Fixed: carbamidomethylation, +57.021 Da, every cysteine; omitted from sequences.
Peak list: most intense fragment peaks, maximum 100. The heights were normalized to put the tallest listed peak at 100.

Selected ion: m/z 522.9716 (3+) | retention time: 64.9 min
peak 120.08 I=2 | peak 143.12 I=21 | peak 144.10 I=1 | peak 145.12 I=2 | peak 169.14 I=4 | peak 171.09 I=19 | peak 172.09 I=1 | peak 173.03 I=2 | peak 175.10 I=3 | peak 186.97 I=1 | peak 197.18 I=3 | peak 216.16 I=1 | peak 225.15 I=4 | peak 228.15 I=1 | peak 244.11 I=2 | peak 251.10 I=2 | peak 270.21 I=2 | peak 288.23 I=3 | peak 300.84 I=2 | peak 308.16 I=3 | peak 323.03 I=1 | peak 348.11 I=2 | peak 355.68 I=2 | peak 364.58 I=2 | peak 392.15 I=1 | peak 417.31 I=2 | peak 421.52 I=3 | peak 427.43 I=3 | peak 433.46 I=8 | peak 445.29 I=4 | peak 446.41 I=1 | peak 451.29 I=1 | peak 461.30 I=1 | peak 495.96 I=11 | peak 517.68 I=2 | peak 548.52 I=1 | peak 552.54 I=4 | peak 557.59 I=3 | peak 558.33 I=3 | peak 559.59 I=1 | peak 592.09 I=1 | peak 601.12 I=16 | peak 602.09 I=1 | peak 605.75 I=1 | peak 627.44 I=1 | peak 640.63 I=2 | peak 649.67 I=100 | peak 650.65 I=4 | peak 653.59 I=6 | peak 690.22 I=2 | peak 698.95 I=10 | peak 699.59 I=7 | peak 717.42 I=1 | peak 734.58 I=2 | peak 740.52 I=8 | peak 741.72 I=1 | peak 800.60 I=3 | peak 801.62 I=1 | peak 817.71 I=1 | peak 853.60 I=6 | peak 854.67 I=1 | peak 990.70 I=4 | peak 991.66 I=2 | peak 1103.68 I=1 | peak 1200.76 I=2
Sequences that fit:
1) AVVPPLHLSTTYLR [0.99]
PTMs: none | Molecular formula: C73H119N19O19 | Calculated mass: 1565.8930 Da | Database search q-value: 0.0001 | Stretches of unproven order: A1-V2, P5-L6, T10-Y12
Assignments:
| m/z | ion |
|---|---|
| 143.12 | a2 |
| 171.09 | b2 |
| 175.10 | y1 |
| 288.23 | y2 |
| 495.96 | y8 2+ |
| 601.12 | y10 2+ |
| 649.67 | y11 2+ |
| 653.59 | y5 |
| 698.95 | y12 2+ |
| 740.52 | y6 |
| 741.72 | y6 13C |
| 853.60 | y7 |
| 854.67 | y7 13C |
| 990.70 | y8 |
| 991.66 | y8 13C |
| 1200.76 | y10 |

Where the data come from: Sample from Methylorubrum extorquens PA1. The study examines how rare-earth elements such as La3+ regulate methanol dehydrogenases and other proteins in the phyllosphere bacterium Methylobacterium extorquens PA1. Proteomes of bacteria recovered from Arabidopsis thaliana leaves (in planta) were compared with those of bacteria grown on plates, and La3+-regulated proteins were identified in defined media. The sample: strain: PA1; material: bacterial cells. The digest was prepared with trypsin. Acquisition: HCD on Orbitrap Fusion. Expect fragment mass errors of up to 0.5 m/z.